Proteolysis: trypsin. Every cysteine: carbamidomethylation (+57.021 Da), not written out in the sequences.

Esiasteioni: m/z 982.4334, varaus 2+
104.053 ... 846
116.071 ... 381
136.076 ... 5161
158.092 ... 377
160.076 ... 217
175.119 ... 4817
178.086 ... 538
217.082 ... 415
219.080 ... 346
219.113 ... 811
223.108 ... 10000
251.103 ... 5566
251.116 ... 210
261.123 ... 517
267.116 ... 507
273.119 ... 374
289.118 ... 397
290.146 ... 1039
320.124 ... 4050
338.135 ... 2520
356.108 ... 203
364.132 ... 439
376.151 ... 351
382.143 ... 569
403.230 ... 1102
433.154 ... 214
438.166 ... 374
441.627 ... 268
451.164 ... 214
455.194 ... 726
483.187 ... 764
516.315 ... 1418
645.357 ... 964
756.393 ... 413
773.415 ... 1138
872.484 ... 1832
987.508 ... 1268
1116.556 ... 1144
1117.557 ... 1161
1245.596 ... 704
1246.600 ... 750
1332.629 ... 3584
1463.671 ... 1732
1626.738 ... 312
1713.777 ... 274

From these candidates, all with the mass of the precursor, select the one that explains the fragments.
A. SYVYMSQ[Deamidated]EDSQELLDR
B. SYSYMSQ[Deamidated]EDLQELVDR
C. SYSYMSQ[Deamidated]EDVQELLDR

SYSYMSQ[Deamidated]EDVQELLDR, labeled C. Matched fragment ions of the b and y series: 8 for A, 12 for B and 16 for C.

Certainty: almost certain
Fragment assignments: 104.05 = imm M | 136.08 = imm Y | 158.09 = y1-17 | 175.12 = y1 | 217.08 = int(SQ[Deamidated]) | 219.08 = int(MS) | 223.11 = a2 | 251.10 = b2 | 273.12 = y2-17 | 290.15 = y2 | 320.12 = b3-18 | 338.14 = b3 | 364.13 = int(SYM-18) | 382.14 = int(SYM) | 403.23 = y3 | 483.19 = b4-18 | 516.32 = y4 | 645.36 = y5 | 756.39 = y6-17 | 773.42 = y6 | 872.48 = y7 | 987.51 = y8 | 1116.56 = y9 | 1117.56 = y9 isotope | 1245.60 = y10 | 1246.60 = y10 isotope | 1332.63 = y11 | 1463.67 = y12 | 1626.74 = y13 | 1713.78 = y14